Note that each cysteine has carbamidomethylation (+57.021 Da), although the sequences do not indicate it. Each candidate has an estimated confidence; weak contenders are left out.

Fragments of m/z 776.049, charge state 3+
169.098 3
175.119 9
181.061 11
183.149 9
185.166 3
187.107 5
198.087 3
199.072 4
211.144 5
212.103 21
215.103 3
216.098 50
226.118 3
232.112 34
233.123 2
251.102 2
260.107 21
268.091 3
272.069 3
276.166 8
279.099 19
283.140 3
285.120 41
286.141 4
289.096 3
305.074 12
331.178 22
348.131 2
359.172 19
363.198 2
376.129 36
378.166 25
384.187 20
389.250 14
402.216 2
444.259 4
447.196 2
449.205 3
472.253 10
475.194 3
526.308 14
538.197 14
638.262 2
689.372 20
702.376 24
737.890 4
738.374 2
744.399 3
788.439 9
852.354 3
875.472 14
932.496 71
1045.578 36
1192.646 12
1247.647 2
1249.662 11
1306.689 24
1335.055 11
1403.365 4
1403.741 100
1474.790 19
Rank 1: SQCVYDVAPGGFLGSVYHLTR
Reliability: very high
PTMs: only the fixed ones | Calculated mass: 2325.1212 Da | Bonds covered: 18 of 20 | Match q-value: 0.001 | Observed mass: 2325.125 Da | Residues whose order the peaks leave open: S1-Q2, D6-V7
Fragment annotation: 169.098 [int. AP], 175.119 [y1], 187.107 [int. SV], 198.087 [b2-18], 199.072 [b2-17], 212.103 [int. PGG], 215.103 [int. DV], 216.098 [b2], 226.118 [int. APG], 232.112 [int. CV-28], 251.102 [int. YD-28], 260.107 [int. CV], 276.166 [y2], 279.099 [int. YD], 283.140 [int. APGG], 286.141 [int. DVA], 289.096 [int. QC], 348.131 [a3], 359.172 [int. PGGF], 376.129 [b3], 378.166 [int. VYD], 389.250 [y3], 449.205 [int. YDVA], 472.253 [int. PGGFL], 475.194 [b4], 526.308 [y4], 538.197 [int. CVYD], 638.262 [b5], 689.372 [y5], 702.376 [y13^2+], 737.890 [y14^2+], 788.439 [y6], 852.354 [b7], 875.472 [y7], 932.496 [y8], 1045.578 [y9], 1192.646 [y10], 1249.662 [y11], 1306.689 [y12], 1403.741 [y13], 1474.790 [y14]

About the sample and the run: The enzyme used for digestion was trypsin. Which instrument and fragmentation? Q Exactive HF and HCD.